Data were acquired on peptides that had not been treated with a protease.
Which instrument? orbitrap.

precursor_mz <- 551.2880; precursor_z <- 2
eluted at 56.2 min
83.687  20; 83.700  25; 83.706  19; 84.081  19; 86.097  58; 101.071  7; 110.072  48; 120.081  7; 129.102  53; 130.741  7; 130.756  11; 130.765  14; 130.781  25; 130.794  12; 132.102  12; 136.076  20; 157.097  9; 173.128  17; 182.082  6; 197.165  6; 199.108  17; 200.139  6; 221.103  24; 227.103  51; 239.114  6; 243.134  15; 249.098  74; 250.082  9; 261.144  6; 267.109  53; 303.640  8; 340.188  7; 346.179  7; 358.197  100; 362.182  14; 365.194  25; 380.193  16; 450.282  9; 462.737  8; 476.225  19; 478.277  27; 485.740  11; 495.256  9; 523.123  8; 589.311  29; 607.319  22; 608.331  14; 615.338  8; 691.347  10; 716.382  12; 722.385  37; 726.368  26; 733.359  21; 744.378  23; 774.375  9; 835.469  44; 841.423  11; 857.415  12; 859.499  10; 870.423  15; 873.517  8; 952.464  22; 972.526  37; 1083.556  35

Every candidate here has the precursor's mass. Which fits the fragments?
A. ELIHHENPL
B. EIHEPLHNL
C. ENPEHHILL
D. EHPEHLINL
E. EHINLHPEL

Answer E: EHINLHPEL. Matched b and y ions stand at 5 for A, 6 for B, 3 for C, 5 for D and 13 for E.

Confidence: 0.99
Assignments:
| m/z | ion |
|---|---|
| 86.097 | imm L/I |
| 110.072 | imm H |
| 132.102 | y1 |
| 199.108 | int(PE-28) |
| 227.103 | int(PE) |
| 239.114 | a2 |
| 243.134 | y2-18 |
| 249.098 | b2-18 |
| 261.144 | y2 |
| 267.109 | b2 |
| 340.188 | y3-18 |
| 358.197 | y3 |
| 362.182 | b3-18 |
| 365.194 | int(HIN) |
| 380.193 | b3 |
| 476.225 | b4-18 |
| 478.277 | int(HINL) |
| 485.740 | b8^2 |
| 495.256 | y4 |
| 589.311 | b5-18 |
| 607.319 | b5 |
| 716.382 | a6 |
| 722.385 | y6 |
| 726.368 | b6-18 |
| 744.378 | b6 |
| 835.469 | y7 |
| 841.423 | b7 |
| 952.464 | b8-18 |
| 972.526 | y8 |